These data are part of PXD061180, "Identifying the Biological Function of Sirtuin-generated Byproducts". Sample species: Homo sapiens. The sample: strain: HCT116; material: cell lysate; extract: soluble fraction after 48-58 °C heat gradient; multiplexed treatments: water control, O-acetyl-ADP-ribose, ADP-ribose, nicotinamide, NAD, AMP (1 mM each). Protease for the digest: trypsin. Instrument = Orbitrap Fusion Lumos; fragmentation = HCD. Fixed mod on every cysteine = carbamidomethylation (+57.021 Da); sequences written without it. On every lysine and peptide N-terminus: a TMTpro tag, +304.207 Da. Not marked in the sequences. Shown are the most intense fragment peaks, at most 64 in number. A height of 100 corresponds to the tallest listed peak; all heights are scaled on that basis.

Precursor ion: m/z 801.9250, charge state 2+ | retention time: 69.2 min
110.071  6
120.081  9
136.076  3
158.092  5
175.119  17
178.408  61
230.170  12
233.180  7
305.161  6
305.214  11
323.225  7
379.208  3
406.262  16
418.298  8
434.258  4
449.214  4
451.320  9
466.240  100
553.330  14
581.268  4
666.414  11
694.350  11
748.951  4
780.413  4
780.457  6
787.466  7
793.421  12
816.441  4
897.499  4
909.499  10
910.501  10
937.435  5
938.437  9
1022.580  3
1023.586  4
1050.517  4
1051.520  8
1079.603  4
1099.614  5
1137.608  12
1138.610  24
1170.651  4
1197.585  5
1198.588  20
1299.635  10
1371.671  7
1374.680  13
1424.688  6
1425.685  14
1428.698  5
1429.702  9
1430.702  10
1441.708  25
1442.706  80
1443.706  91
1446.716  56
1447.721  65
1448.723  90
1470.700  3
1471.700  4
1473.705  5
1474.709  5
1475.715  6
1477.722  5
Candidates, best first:
1. TFINELDSGFR	99%
Chemical formula: C66[13C]7H112N16[15N]2O22; Theoretical neutral mass: 1601.8374 Da; Mass error: -1.2 ppm; Share of listed intensity explained: 27%; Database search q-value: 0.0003; Protein: Translin (TSN, Q15631); Protein's organism: Homo sapiens; Observed mass: 1601.835 Da; Residues whose order the peaks leave open: G9-F10
Fragment annotation: y4 at 466.240; y1 at 175.119; b1 at 406.262; b2 at 553.330; b7 at 1137.608; cleaved tag at 305.214; b3 at 666.414; y6 at 694.350; b5 isotope at 910.501; b5 at 909.499; imm. F at 120.081; b4 at 780.457; y2-NH3 at 305.161; y8 at 937.435; y10 at 1197.585; y1-NH3 at 158.092; y9 at 1050.517; y5 at 581.268; y4-NH3 at 449.214; y3 at 379.208; b6 at 1022.580